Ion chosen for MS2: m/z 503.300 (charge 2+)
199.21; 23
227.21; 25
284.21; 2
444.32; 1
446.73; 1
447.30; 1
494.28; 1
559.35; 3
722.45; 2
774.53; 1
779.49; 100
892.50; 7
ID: ILGYDLLAK
Confidence in the match: very high, 99%
Mods: none | Elemental formula: C48H80N10O13 | Calculated monoisotopic mass: 1004.5906 Da | Share of listed intensity explained: 98% | Bond coverage: 5 of 8 | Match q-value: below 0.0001 | Neutral mass: 1004.585 Da
Peak assignments: 779.49 y(7), 227.21 b(2), 199.21 a(2), 892.50 y(8), 559.35 y(5), 722.45 y(6), 284.21 b(3), 447.30 b(4), 444.32 y(4)

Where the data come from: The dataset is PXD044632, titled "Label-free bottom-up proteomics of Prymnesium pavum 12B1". The sample originates from Prymnesium parvum. The sample: strain: 12B1; material: lyophilized cell pellet; extract: tryptic peptides (urea/SDS lysate). Peptides were produced with trypsin as the protease. MS2 spectra: CID, acquired on Orbitrap Fusion. Fragments were measured at unit resolution, so match them within 0.5 m/z.